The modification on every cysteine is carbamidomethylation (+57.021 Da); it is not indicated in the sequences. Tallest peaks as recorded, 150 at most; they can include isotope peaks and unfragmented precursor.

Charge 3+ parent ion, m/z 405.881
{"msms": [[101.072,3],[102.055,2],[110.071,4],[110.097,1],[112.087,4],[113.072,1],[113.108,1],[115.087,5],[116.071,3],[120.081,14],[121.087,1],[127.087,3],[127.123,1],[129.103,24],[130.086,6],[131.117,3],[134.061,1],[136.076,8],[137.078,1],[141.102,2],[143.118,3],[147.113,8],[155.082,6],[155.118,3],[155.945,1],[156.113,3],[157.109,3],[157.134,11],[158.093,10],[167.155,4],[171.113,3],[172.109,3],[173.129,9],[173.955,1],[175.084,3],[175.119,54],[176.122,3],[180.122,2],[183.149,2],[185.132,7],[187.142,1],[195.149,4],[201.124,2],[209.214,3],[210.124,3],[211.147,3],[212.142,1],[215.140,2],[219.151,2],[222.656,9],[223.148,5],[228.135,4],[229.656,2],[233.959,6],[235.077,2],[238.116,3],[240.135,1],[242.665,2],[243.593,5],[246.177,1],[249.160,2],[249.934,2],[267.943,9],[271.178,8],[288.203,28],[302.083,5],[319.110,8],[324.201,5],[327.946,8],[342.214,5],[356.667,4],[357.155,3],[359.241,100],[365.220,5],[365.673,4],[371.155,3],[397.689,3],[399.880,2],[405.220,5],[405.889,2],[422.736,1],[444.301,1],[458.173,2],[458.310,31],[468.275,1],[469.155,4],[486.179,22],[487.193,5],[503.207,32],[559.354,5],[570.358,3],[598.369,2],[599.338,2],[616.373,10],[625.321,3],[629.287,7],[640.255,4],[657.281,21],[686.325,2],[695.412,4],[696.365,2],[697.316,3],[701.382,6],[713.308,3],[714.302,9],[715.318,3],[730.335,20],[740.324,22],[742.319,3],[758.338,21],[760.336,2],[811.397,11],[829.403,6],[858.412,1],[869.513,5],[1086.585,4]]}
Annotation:
- 175.119: y1
- 359.241: y3
- 180.122: y3²⁺
- 458.310: y4
- 229.656: y4²⁺
- 1086.585: y10
- 758.338: b7
- 157.109: y1-H2O
- 158.093: y1-NH3
- 342.214: y3-NH3
- 740.324: b7-H2O
- 102.055: a1
- 730.335: a7
- 399.880: p-H2O³⁺
- 101.072: imm(Q)
- 112.087: imm(R-NH3)
- 176.122: y1 13C
Shortlist:
- ENALQDSVLAR, 0.40
- ENALQDSVALR, 0.15
- anything else, 0.45
The order of two neighbouring residues is in doubt.
Neutral mass: 1214.621 Da

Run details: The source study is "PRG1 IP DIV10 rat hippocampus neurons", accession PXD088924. The material is from Rattus norvegicus. Experimental condition: material: primary hippocampal neurons, immunoprecipitate; time: 10 days in vitro. The sample was digested using trypsin. The mass spectrometer was Q Exactive HF-X. The peak lists were processed by MaxQuant, which moves fragments of known charge to their 1+ m/z.